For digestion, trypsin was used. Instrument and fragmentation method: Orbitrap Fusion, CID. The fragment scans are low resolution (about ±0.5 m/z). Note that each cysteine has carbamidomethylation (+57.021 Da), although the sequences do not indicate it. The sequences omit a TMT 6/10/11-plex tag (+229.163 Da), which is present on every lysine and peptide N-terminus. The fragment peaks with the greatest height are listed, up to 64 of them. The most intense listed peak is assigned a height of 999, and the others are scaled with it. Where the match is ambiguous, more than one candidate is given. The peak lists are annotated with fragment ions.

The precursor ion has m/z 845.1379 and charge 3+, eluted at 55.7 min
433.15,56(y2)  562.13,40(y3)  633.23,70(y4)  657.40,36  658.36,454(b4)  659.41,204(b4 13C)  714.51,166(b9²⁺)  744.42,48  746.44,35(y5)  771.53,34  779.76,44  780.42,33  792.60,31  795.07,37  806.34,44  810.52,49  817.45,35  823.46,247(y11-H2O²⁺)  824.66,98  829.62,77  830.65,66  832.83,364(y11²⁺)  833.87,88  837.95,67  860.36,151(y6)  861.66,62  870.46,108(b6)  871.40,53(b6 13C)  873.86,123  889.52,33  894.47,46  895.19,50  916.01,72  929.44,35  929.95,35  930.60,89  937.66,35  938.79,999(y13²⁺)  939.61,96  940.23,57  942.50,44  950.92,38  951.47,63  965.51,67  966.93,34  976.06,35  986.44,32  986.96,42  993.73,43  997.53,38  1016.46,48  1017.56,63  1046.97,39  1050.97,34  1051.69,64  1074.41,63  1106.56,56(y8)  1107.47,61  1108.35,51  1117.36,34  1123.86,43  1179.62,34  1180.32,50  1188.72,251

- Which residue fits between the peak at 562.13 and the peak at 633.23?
  The residue matching the gap of 71.10 is alanine (A), residue mass 71.04.

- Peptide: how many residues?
  17 residues.

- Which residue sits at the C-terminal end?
  K = lysine.

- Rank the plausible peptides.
  - AELDPDKTVMDNLAEGK | near certain, 99%